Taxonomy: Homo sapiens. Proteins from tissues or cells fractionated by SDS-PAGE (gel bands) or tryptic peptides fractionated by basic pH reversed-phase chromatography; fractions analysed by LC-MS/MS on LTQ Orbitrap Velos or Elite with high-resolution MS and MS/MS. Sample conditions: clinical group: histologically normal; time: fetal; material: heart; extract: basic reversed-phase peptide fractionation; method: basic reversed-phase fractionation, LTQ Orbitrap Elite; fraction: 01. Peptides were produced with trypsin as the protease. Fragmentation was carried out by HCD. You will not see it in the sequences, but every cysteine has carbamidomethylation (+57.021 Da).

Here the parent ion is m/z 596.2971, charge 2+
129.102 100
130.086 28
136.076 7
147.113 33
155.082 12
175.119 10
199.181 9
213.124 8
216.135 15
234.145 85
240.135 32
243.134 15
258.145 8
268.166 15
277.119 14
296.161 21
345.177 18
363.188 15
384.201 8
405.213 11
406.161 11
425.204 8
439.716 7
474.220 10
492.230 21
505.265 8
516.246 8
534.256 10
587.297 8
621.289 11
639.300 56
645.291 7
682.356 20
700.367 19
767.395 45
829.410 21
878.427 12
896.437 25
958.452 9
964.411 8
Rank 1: [Gln->pyro-Glu]-QALEKFEESK - very strong
Modified residues: cyclisation to pyroglutamate on the N-terminus
Molecular formula: C53H82N12O19
Calculated mass: 1190.5819 Da
Bond coverage: 8 of 9
Source protein: Endophilin-A2 (SH3GL1, Q99961)
Protein positions: 185-194
Residues the ladder does not order: Q1-A2
Annotation:
- 129.102: y1-H2O
- 234.145: y2
- 639.300: y5
- 767.395: y6
- 147.113: y1
- 240.135: int(EK-H2O)
- 130.086: y1-NH3
- 896.437: y7
- 296.161: b3
- 492.230: y4
- 829.410: b7
- 682.356: b6-H2O
- 700.367: b6
- 345.177: y3-H2O
- 268.166: a3
- 243.134: int(LE)
- 216.135: y2-H2O
- 363.188: y3
- 277.119: int(FE)
- 155.082: a2
- 878.427: y7-H2O
- 621.289: y5-H2O
- 406.161: int(FEE)
- 405.213: int(EKF)
- 534.256: int(EKFE)
- 474.220: y4-H2O
- 958.452: b8
- 258.145: int(EK)
- 587.297: parent-H2O²⁺
- 505.265: y8²⁺
- 425.204: b4
- 384.201: y6²⁺
- 439.716: y7-H2O²⁺